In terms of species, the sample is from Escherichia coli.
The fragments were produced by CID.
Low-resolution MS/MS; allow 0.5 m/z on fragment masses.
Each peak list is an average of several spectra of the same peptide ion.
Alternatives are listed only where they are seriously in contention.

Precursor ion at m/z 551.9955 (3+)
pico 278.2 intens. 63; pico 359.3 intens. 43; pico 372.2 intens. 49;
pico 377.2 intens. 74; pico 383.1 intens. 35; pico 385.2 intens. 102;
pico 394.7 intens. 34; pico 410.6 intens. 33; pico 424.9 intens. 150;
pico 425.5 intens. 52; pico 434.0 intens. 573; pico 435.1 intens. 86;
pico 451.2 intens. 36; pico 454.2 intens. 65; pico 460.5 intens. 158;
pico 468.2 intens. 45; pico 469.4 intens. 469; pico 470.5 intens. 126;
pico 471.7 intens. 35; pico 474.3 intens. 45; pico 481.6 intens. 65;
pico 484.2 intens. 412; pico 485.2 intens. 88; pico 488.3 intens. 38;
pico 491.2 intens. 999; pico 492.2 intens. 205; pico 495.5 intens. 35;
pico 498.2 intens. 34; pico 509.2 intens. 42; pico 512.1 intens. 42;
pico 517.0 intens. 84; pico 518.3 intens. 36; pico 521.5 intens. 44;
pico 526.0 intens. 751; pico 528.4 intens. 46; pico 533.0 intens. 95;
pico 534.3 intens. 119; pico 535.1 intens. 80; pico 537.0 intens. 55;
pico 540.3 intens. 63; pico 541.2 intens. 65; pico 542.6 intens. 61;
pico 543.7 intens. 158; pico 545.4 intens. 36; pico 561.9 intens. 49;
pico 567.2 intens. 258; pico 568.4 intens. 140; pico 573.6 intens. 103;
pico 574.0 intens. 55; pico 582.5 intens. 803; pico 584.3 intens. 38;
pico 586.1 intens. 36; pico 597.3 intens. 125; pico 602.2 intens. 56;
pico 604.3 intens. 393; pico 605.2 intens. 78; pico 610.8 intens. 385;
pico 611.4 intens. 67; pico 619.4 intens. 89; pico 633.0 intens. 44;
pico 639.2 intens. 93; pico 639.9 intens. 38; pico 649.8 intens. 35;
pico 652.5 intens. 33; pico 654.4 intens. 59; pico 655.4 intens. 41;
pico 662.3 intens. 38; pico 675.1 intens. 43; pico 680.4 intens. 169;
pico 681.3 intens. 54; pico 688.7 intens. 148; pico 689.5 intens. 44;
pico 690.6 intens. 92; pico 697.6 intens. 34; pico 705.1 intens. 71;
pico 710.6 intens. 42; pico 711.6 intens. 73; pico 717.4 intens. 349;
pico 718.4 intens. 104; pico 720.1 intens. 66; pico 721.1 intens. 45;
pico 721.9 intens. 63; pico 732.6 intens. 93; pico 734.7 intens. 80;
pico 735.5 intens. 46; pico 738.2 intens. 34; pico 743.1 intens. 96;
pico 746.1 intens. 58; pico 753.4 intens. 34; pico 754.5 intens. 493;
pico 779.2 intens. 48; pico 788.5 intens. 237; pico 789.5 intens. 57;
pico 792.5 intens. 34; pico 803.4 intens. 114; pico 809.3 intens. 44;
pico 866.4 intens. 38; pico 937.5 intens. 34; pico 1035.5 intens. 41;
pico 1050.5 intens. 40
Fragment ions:
* 278.2 = y2 +MK
* 491.2 = y5 +GGV
* 604.3 = y6 +I
* 717.4 = y7 +I
* 788.5 = y8 +A
* 394.7 = y8^2
* 451.2 = y9^2 +I
* 385.2 = b4
* 484.2 = b5 +V
* 753.4 = b8 +PAT
* 866.4 = b9 +I
* 434.0 = b9^2
* 937.5 = b10 +A
* 469.4 = b10^2
* 1050.5 = b11 +I
* 526.0 = b11^2
* 582.5 = b12^2 +I
* 610.8 = b13^2 +G
* 639.2 = b14^2 +G
* 688.7 = b15^2 +V
* 754.5 = b16^2 +M
* 690.6 = y15-H2O^2
* 424.9 = b9-H2O^2
* 517.0 = b11-H2O^2
* 680.4 = b15-NH3^2 or b15-H2O^2
* 485.2 = b5 M+1
* 492.2 = y5 M+1
* 605.2 = y6 M+1
* 718.4 = y7 M+1
* 789.5 = y8 M+1
Interpretation: KQGAVPATIAIIGGVMK
Conf.: 99%
Formula: C74H132N20O20S | Calculated mass: 1652.9647 Da | Explained intensity: 63% | Bond coverage: 11 of 16 | Taxon: Escherichia coli | Residues whose order the peaks leave open: K1-A4, P6-T8